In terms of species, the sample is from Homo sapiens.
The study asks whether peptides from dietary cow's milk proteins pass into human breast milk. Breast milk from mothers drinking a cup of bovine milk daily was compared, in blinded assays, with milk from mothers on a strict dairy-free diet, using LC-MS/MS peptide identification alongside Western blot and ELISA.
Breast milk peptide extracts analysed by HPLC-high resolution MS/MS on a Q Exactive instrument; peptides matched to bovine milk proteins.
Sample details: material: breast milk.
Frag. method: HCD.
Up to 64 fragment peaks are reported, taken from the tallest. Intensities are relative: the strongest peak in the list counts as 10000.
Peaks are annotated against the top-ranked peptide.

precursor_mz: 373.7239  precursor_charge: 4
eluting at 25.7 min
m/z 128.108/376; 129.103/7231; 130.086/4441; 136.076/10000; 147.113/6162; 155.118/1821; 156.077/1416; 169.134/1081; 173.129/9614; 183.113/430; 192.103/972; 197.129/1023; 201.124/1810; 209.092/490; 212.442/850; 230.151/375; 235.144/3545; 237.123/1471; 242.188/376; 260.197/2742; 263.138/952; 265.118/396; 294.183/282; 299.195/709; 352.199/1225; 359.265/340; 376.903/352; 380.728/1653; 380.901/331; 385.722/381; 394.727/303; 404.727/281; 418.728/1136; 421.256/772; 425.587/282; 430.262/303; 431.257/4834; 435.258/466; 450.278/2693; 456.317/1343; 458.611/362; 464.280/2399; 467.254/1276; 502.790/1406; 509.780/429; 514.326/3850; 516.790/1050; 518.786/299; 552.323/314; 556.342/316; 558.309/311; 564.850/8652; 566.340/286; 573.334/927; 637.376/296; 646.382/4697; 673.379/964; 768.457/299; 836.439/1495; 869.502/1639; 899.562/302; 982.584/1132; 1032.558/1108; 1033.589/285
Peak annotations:
y1 +K 147.113
y2 +L 260.197
y3 +V 359.265
y4 +P 456.317
y5++ +M 294.183
y8++ +GRV 450.278
y9++ +K 514.326
y10++ +T 564.850
y10+++ 376.903
y11++ +Y 646.382
y11+++ 431.257
y12+++ +V 464.280
b2 +TV 201.124
b9++ 518.786
y1-H2O 129.103
y1-NH3 130.086
y2-H2O 242.188
y10-NH3++ 556.342
y11-H2O++ 637.376
b2-H2O 183.113
b7-H2O++ 394.727
b9-H2O++ 509.780
b10-H2O++ 558.309
a2 173.129
internal PV-CO 169.134
internal PV 197.129
internal TK 230.151
internal VY-CO 235.144
internal YT-CO 237.123
internal VY 263.138
internal YT 265.118
imm(Y) 136.076
Possible sequences: {"TVYTKGRVMPVLK": "99%"}
PTMs: none
Formula: C68H118N18O17S
Calculated monoisotopic mass: 1490.8643 Da
Precursor error: +1.5 ppm
Share of listed intensity explained: 76%
Protein match: Beta-casein (CSN2, P05814)
Position in protein: 107-119
Protein's organism: Homo sapiens
Precursor neutral mass: 1490.866 Da
Order taken from the database: G6-V8